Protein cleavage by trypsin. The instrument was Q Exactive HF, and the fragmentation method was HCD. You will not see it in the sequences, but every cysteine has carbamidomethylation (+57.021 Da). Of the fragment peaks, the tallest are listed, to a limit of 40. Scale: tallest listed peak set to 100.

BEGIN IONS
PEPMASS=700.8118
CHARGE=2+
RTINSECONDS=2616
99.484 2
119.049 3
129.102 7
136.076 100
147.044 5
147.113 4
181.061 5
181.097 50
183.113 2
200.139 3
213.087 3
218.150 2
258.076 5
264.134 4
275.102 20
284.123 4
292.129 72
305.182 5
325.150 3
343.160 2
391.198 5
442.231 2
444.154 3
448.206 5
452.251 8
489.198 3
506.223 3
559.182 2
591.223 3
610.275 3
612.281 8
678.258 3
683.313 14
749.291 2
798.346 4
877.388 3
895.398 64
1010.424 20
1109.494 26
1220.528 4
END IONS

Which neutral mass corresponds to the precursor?
That works out to 1399.609 Da: (m/z − 1.00728) × 2.

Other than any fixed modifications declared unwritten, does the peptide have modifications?
Negative.

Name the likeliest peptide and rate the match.
YQVDPDACFSAK
Est. probability: 99%

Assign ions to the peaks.
147.113 y1, 218.150 y2, 305.182 y3, 452.251 y4, 612.281 y5, 683.313 y6, 798.346 y7, 895.398 y8, 448.206 y8^2, 1010.424 y9, 1109.494 y10, 292.129 b2, 391.198 b3, 506.223 b4, 129.102 y1-H2O, 200.139 y2-H2O, 877.388 y8-H2O, 1220.528 y11-NH3, 610.275 y11-H2O^2, 275.102 b2-NH3, 489.198 b4-NH3, 264.134 a2, 213.087 int(DP), 284.123 int(PDA), 343.160 int(QVD), 444.154 int(PDAC), 591.223 int(PDACF), 678.258 int(PDACFS), 136.076 Imm-Y

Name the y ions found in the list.
y1, y2, y3, y4, y5, y6, y7, y8, y9 and y10.